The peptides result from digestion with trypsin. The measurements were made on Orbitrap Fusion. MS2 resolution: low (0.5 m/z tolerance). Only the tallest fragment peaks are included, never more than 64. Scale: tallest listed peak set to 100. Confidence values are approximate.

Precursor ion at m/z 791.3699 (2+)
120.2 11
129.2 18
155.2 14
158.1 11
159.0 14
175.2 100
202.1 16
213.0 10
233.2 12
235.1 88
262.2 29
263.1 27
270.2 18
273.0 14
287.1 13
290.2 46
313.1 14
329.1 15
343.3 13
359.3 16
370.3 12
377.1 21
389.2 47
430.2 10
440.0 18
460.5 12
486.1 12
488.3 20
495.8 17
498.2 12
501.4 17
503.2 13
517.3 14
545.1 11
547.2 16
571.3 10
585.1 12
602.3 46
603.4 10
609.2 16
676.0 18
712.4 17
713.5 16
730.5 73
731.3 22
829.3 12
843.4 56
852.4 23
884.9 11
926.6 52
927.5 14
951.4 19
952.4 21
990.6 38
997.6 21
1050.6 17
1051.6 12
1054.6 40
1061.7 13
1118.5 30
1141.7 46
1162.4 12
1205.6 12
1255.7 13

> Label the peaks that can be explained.
- 175.2: y(1) +R
- 290.2: y(2) +D
- 389.2: y(3) +V
- 488.3: y(4) +V
- 602.3: y(5) +N
- 730.5: y(6) +Q
- 843.4: y(7) +I
- 990.6: y(8) +M(+15.99)
- 495.8: y(8)^2
- 1118.5: y(10) +GA
- 1205.6: y(11) +S
- 263.1: b(2) +DF
- 377.1: b(3) +N
- 852.4: b(8)
- 158.1: y(1)-17
- 712.4: y(6)-18
- 503.2: b(5)-18
- 235.1: a(2)
- 952.4: a(9)
- 120.2: F immonium
- 603.4: y(5) isotope
- 731.3: y(6) isotope

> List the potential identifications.
- DFNSGAM(+15.99)IQNVVDR	0.99